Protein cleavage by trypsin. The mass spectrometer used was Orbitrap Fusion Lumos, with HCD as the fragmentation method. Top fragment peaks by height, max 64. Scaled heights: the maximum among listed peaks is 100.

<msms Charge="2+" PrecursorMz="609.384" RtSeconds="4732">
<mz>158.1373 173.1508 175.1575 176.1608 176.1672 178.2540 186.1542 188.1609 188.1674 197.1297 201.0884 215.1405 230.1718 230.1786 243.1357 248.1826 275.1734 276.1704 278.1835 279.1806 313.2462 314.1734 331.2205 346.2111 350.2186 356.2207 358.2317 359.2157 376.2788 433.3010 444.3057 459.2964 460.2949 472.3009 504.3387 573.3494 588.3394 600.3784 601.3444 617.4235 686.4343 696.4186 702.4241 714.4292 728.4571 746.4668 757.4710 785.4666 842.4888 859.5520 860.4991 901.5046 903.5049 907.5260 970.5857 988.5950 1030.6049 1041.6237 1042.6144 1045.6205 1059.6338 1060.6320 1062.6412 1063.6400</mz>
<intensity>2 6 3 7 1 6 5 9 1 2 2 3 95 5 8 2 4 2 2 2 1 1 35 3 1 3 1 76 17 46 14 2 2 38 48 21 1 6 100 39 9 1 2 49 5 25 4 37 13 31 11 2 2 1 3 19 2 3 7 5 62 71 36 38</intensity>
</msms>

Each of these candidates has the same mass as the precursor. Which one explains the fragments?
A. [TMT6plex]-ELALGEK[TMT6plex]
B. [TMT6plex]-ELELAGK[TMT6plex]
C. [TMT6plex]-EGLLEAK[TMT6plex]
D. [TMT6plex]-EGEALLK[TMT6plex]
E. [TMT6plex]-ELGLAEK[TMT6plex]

[TMT6plex]-ELELAGK[TMT6plex], labeled B. Number of matched b and y ions: 6 for A, 12 for B, 4 for C, 4 for D and 6 for E.

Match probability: 99%
Ions assigned: 215.1405 is internal LE-CO, 230.1718 is intact tag, 243.1357 is internal LE, 314.1734 is internal ELA, 331.2205 is a1, 356.2207 is internal LEL, 359.2157 is b1, 376.2788 is y1, 433.3010 is y2, 444.3057 is a2, 472.3009 is b2, 504.3387 is y3, 573.3494 is a3, 600.3784 is parent-H2O++, 601.3444 is b3, 617.4235 is y4, 686.4343 is a4, 696.4186 is b4-H2O, 714.4292 is b4, 728.4571 is y5-H2O, 746.4668 is y5, 757.4710 is a5, 785.4666 is b5, 842.4888 is b6, 859.5520 is y6